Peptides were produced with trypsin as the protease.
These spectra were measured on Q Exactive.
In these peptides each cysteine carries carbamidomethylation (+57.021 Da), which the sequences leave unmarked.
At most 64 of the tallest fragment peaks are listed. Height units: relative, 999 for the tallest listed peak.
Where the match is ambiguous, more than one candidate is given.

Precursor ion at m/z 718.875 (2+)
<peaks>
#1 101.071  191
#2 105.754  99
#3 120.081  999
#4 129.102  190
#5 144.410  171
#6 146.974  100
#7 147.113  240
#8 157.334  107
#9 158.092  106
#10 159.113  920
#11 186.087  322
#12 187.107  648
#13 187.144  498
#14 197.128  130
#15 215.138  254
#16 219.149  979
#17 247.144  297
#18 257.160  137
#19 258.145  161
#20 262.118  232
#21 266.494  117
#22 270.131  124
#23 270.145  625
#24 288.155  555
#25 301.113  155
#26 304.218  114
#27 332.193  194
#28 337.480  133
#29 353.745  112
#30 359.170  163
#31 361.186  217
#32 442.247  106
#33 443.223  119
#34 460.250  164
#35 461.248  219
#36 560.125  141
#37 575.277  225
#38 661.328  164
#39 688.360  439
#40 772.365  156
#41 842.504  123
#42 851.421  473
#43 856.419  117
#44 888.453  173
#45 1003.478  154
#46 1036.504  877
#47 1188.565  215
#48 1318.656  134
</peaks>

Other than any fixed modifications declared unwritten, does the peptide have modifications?
No modification to report.

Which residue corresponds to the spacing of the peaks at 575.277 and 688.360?
The gap comes to 113.083. The residue that fits is leucine or isoleucine (L/I), residue mass 113.084.

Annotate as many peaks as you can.
mz,ion
147.113,y1 +K
332.193,y3 +GQ
460.250,y4 +Q
575.277,y5 +D
688.360,y6 +L
851.421,y7 +Y
1036.504,y9 +GQ
187.107,b2 +SV
288.155,b3 +T
129.102,y1-18
257.160,y2-18
258.145,y2-17
443.223,y4-17
270.145,b3-18
159.113,a2
158.092,GQ-28 internal
186.087,GQ internal
187.144,TL-28 internal
197.128,TL-18 internal
215.138,TL internal
301.113,DQG internal
101.071,immonium Q

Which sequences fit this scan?
SVTLGQYLDQGQK - 99%
Another precursor seems to contribute: VFNADVQEAWQK, 2+, precursor 717.85. Ions: b2 247.144, b3 361.186, y3 461.248, y5 661.328, y7 888.453, y8 1003.478, y10 1188.565